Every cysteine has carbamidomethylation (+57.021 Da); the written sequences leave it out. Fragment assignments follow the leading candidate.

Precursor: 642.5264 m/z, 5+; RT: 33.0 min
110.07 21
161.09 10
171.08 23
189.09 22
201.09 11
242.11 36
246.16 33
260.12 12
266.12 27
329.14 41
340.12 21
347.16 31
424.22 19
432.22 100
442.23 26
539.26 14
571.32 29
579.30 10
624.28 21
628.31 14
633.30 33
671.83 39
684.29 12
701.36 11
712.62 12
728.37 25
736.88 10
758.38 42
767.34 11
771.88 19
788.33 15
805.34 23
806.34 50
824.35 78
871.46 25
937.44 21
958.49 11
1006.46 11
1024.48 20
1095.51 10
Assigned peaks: y11++ (628.31), y12++ +S (671.83), y13++ +L (728.37), y14++ +S (771.88), b2+ +HQ (266.12), y17-NH3++ (937.44), immonium H (110.07)
Proposed peptide: HQPPPIRNLHQSNFSLSGAQIDDNNPRR (0.60)
Neutral mass: 3207.596 Da

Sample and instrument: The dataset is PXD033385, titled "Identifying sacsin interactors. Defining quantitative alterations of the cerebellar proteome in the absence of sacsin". Organisms in this study: Homo sapiens and Mus musculus. The digestion used trypsin. The fragments were produced by HCD.